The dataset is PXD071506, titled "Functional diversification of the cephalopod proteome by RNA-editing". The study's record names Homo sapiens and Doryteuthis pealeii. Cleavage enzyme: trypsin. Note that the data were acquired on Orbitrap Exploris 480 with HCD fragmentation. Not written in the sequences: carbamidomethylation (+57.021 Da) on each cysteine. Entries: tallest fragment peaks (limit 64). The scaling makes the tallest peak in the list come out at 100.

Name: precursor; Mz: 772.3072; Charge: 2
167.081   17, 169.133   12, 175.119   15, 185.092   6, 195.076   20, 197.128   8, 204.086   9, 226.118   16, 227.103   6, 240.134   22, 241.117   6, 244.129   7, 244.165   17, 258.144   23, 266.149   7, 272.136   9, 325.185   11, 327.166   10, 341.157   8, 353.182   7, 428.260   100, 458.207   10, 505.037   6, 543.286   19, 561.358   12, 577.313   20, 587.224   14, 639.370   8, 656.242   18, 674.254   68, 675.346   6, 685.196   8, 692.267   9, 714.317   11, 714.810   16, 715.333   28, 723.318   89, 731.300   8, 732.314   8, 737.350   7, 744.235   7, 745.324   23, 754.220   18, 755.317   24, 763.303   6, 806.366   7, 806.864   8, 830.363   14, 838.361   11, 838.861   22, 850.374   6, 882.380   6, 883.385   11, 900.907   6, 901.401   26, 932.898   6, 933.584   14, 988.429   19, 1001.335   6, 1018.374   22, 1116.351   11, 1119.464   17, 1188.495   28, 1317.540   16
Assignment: KES[Phospho]MSADGDDPVGR (98%)
Molecular formula: C57H95N18O28PS; Monoisotopic mass: 1542.6022 Da; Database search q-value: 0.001; Precursor neutral mass: 1542.600 Da
Annotated peaks:
* 175.119 = y1
* 428.260 = y4
* 543.286 = y5
* 715.333 = y7
* 830.363 = y8
* 901.401 = y9
* 988.429 = y10
* 1119.464 = y11
* 258.144 = b2
* 1001.335 = b9
* 1116.351 = b10
* 883.385 = y9-18
* 1188.495 = y12-98
* 1317.540 = y13-98
* 240.134 = b2-18
* 241.117 = b2-17
* 327.166 = b3-98
* 458.207 = b4-98
* 731.300 = b7-98
* 1018.374 = b10-98
* 723.318 = precursor-98(2+)
* 763.303 = precursor-18(2+)
* 169.133 = int. PV-28
* 197.128 = int. PV